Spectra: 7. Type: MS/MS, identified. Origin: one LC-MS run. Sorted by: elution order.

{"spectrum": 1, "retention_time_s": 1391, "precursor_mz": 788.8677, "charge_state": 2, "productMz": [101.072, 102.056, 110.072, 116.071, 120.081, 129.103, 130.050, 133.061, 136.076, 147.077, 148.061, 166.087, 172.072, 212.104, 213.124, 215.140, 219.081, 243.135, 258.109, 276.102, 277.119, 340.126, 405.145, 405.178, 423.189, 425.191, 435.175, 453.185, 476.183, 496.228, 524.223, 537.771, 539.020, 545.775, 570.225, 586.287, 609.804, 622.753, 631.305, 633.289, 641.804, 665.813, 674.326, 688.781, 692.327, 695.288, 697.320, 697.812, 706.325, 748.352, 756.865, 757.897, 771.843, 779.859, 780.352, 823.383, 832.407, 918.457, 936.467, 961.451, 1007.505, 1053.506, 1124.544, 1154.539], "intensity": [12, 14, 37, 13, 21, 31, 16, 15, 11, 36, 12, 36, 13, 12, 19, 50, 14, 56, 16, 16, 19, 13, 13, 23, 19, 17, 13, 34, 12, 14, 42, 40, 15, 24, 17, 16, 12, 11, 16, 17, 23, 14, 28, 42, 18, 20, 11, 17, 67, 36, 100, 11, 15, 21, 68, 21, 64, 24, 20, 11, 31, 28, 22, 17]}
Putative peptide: NGGSHAGNKLAM[Oxidation]QEF, 0.99
Fragment ions:
immonium Q: 101.072
immonium E: 102.056
immonium H: 110.072
immonium F: 120.081
y1: 166.087
b2: 172.072
AM[Oxidation] internal: 219.081
QE internal: 258.109
M[Oxidation]Q internal: 276.102
y2-H2O: 277.119
M[Oxidation]QE internal: 405.145
y3-H2O: 405.178
y3: 423.189
a5: 425.191
b5-H2O: 435.175
b5: 453.185
AM[Oxidation]QE internal: 476.183
a6: 496.228
b6: 524.223
y4: 570.225
y11++: 631.305
b13-NH3++: 633.289
b13++: 641.804
y12-H2O++: 665.813
b8: 695.288
b14-H2O++: 697.320
b14-NH3++: 697.812
b14++: 706.325
parent-CH4SO++: 756.865
parent-H2O++: 779.859
parent-NH3++: 780.352
b9: 823.383
b10-H2O: 918.457
b10: 936.467
b11: 1007.505
y9: 1053.506
y10: 1124.544
b12: 1154.539

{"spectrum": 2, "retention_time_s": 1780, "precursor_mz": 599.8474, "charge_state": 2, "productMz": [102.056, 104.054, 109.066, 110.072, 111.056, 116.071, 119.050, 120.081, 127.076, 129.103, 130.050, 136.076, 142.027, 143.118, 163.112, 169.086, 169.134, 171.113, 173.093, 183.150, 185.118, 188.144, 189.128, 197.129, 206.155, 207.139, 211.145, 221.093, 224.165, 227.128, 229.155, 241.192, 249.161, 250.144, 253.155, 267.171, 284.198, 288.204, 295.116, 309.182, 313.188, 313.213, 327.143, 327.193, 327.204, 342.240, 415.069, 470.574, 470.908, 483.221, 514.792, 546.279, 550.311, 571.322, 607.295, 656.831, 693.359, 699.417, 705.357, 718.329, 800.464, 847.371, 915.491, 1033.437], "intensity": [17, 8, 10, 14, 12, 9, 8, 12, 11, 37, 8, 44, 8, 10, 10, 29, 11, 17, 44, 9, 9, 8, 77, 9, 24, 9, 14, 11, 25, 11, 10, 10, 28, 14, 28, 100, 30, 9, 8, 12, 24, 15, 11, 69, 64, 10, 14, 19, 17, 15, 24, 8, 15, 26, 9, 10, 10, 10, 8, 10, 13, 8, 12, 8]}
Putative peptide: VALDTKGPEIR, 0.90
Fragment ions:
immonium E: 102.056
a2: 143.118
b2: 171.113
b3: 284.198
y2: 288.204
y9++: 514.792
y10++: 550.311
y5: 571.322
y6: 699.417
y7: 800.464
y8: 915.491

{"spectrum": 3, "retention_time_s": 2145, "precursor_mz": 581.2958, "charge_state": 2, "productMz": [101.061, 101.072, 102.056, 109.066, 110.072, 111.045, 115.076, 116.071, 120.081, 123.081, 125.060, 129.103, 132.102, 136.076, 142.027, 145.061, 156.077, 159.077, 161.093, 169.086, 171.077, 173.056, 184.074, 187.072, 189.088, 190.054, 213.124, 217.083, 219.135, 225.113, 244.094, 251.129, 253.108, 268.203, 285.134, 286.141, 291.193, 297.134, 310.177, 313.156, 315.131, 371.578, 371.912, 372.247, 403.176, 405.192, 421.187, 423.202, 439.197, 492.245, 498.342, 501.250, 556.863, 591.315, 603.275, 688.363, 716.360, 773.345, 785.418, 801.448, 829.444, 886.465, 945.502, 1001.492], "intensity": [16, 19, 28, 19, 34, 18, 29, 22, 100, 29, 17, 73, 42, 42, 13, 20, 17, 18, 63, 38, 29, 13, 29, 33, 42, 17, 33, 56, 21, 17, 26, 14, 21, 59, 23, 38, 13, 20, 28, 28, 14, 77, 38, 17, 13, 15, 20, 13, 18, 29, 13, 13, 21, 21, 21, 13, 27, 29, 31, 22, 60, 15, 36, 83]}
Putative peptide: TDTERLIGDAA, 0.99
Fragment ions:
immonium E: 102.056
y2: 161.093
a2: 189.088
b2: 217.083
GDA internal: 244.094
IGD internal: 286.141
y4-H2O: 315.131
b9-H2O++: 492.245
b9++: 501.250
b5: 603.275
a6: 688.363
b6: 716.360
a7: 801.448
b7: 829.444
b8: 886.465
y9: 945.502
b9: 1001.492

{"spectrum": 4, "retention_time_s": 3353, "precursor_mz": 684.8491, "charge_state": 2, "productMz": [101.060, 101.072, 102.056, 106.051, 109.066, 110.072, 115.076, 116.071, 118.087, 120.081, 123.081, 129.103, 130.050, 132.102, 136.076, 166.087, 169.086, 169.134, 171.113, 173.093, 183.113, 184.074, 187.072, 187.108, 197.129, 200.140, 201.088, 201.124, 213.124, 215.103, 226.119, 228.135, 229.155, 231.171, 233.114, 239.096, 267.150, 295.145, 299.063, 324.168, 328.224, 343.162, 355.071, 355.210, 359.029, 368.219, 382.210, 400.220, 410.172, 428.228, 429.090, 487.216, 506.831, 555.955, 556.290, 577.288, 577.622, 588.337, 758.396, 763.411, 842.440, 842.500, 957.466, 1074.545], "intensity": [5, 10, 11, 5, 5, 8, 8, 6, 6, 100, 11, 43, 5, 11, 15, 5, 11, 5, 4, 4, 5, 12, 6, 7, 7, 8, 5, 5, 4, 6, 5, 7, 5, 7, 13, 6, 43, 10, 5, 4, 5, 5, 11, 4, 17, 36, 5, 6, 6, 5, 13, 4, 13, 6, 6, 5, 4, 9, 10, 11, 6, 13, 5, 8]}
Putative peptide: FFDSANVKQVDV, 0.90
Fragment ions:
immonium Q: 101.072
y1: 118.087
immonium F: 120.081
y2-H2O: 215.103
y2: 233.114
a2: 267.150
b2: 295.145
QVD internal: 343.162
b3: 410.172
y5: 588.337
y10: 1074.545

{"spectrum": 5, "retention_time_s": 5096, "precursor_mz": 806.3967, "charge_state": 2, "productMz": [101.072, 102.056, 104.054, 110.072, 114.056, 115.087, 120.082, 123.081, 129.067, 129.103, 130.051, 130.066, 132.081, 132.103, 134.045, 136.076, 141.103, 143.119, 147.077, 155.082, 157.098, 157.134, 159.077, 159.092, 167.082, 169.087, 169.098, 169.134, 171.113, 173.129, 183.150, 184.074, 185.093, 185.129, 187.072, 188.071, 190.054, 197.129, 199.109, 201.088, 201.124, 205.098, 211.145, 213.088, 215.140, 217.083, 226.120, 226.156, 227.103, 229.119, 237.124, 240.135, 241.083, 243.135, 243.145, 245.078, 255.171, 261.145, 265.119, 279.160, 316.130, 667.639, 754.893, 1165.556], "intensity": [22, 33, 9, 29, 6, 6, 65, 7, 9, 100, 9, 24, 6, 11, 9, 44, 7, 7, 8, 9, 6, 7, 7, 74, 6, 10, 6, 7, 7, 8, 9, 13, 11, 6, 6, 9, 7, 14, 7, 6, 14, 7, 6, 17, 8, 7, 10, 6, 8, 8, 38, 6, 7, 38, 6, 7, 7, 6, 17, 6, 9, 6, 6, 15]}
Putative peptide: TYFNKPDIDAWEL, 0.90
Fragment ions:
immonium E: 102.056
immonium F: 120.082
y1: 132.103
immonium Y: 136.076
immonium W: 159.092
a2: 237.124
y2-H2O: 243.135
y2: 261.145
b2: 265.119
b10: 1165.556

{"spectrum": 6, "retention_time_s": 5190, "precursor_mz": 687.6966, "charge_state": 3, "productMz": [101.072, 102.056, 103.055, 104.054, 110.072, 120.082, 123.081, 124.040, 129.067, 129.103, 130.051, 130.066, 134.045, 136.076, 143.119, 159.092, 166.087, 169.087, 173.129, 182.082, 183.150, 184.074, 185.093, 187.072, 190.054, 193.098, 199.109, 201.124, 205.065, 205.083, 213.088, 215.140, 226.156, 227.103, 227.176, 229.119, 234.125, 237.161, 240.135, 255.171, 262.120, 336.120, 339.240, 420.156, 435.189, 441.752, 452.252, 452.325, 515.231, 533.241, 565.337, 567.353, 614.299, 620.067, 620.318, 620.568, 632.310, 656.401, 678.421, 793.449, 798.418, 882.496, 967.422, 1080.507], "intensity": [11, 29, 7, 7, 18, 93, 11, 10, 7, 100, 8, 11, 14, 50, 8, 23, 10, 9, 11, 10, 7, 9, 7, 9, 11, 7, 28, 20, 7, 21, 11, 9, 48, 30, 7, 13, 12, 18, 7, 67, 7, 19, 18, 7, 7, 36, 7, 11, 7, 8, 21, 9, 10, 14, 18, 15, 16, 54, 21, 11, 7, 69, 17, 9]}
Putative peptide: GM[Oxidation]NTLVGYDLVPEPKIIDA, 0.99
Fragment ions:
immonium E: 102.056
immonium M: 104.054
immonium Y: 136.076
y2-H2O: 187.072
b2: 205.065
y2: 205.083
GYD internal: 336.120
PKI internal: 339.240
b4: 420.156
VGYD internal: 435.189
y8++: 441.752
PEPK internal: 452.252
PKII internal: 452.325
b5-H2O: 515.231
b5: 533.241
PEPKI internal: 565.337
PKIID internal: 567.353
b6-H2O: 614.299
b6: 632.310
y6: 656.401
PEPKII internal: 678.421
y8: 882.496
b9: 967.422
b10: 1080.507

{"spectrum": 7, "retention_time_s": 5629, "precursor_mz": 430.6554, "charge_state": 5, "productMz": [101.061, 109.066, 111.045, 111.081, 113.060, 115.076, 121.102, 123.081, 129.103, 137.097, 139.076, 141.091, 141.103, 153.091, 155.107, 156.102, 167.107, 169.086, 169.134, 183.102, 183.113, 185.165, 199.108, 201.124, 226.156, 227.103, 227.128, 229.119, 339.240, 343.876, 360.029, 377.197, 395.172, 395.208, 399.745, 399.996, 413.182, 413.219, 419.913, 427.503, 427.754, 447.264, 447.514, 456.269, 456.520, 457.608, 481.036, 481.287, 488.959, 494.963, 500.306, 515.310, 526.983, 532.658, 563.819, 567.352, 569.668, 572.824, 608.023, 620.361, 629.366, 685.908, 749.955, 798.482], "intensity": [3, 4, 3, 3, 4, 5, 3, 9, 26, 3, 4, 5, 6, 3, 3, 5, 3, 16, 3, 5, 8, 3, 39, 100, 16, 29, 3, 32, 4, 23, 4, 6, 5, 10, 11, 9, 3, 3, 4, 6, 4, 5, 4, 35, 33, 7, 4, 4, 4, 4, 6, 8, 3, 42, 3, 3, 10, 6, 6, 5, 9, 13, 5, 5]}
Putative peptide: DLVPEPKIIDAALRACRRL, 0.90
Fragment ions:
PE-CO internal: 199.108
a2: 201.124
PK internal: 226.156
PE internal: 227.103
b2: 229.119
PKI internal: 339.240
y9+++: 343.876
y11+++: 419.913
y12+++: 457.608
y13+++: 500.306
y9++: 515.310
y14+++: 532.658
y10-H2O++: 563.819
PKIID internal: 567.352
y10++: 572.824
y16+++: 608.023
y11-H2O++: 620.361
y11++: 629.366
y12++: 685.908
y13++: 749.955
y14++: 798.482

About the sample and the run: The sample was taken from Mus musculus. Conditions of this sample: material: brain; strain: C57BL/KS; genotype: Lepr db/+; health: lean control; time: age 15 weeks. No protease was added before measurement. Fragmentation by HCD.